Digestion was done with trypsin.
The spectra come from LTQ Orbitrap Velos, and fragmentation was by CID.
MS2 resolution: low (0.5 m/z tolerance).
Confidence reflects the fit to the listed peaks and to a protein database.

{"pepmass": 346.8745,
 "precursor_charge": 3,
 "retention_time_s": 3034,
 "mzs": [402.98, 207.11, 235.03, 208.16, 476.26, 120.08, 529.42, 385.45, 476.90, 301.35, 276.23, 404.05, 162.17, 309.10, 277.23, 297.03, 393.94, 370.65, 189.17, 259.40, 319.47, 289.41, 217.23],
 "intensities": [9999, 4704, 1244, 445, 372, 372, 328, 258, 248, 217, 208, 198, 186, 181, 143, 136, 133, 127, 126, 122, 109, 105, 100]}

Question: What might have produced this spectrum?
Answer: SFFQLLRK, 0.98

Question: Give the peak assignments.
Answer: {"imm. F": 120.08, "a2": 207.11, "b2": 235.03, "y6++": 402.98, "y7++": 476.26, "y4": 529.42}

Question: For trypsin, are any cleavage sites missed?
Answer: 1 found, after R7.